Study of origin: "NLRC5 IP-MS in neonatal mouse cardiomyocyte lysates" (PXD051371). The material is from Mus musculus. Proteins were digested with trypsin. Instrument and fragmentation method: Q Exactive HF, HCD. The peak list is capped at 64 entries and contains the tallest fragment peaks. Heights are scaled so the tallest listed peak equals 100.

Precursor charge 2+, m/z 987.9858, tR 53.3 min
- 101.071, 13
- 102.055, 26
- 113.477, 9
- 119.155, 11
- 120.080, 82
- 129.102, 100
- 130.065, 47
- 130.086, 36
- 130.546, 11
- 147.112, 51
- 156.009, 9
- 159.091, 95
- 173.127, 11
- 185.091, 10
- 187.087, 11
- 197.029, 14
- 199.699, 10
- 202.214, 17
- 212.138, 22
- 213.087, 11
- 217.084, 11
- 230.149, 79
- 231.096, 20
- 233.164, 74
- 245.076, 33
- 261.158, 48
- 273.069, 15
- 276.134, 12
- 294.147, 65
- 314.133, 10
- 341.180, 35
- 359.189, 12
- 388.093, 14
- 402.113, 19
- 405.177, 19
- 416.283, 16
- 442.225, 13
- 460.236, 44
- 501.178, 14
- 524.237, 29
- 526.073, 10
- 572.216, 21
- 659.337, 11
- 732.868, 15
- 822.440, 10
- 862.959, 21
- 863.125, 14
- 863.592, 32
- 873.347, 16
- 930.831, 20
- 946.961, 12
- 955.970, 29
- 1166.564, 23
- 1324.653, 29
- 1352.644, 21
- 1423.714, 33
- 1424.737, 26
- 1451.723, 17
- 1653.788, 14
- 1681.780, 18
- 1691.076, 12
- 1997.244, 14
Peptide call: FLADFRDLTSWVTEM[Oxidation]K [0.90]
Calculated mass: 1973.9557 Da; Intensity explained: 54%; Bonds covered: 6 of 15; Source protein: Spectrin alpha chain, non-erythrocytic 1 (Sptan1, P16546); Residues: 366-381; Species: Mus musculus
Identified fragments: Imm-E at 102.055; Imm-F at 120.080; y1-H2O at 129.102; y1-NH3 at 130.086; y1 at 147.112; Imm-W at 159.091; y2-CH4SO at 230.149; a2 at 233.164; b2 at 261.158; y2-H2O at 276.134; y2 at 294.147; y3-CH4SO at 359.189; y3-H2O at 405.177; y4-CH4SO at 460.236; y4 at 524.237; b10 at 1166.564; a11 at 1324.653; b11 at 1352.644; b12 at 1451.723